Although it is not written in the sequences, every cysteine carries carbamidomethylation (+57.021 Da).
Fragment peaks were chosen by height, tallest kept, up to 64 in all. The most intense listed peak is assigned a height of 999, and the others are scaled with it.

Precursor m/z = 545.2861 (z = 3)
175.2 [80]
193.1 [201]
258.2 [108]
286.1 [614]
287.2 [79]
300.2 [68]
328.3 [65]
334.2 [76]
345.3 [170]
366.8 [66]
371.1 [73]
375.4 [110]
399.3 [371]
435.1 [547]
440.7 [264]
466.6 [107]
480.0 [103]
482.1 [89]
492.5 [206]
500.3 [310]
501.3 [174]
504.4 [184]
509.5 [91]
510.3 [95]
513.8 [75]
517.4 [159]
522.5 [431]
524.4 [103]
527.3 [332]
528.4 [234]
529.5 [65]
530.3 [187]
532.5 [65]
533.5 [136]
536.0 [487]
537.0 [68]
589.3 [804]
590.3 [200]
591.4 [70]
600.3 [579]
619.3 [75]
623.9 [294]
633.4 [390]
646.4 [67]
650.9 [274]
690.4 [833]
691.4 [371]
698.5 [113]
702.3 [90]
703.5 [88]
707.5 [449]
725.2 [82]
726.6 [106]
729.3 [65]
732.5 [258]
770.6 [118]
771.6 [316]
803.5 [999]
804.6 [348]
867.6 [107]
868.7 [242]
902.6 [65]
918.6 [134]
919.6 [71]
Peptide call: GYLTPGIEAVEETVR
Est. probability: 99%
Formula: C72H116N18O25; Matched intensity: 39%; Bond coverage: 11 of 14; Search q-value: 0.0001; Observed mass: 1632.836 Da
Marked peaks: 175.2 (y1 +R); 375.4 (y3 +TV); 504.4 (y4 +E); 633.4 (y5 +E); 732.5 (y6 +V); 366.8 (y6++); 803.5 (y7 +A); 466.6 (y8++ +E); 600.3 (y11++ +PGI); 650.9 (y12++ +T); 707.5 (y13++ +L); 334.2 (b3 +GYL); 589.3 (b6 +TPG); 702.3 (b7 +I); 902.6 (b9 +EA); 698.5 (y13-H2O++); 492.5 (b10-H2O++); 193.1 (a2); 590.3 (b6 M+1); 804.6 (y7 M+1)

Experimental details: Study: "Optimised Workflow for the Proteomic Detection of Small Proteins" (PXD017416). The sample was taken from Bacillus subtilis subsp. subtilis str. 168. The sample: strain: 168 trp+; material: cells; extract: trypsin digest; method: LTQ Orbitrap Elite, CID. Digestion of the proteins employed trypsin. Precursors were fragmented using CID. MS2 resolution: low (0.5 m/z tolerance).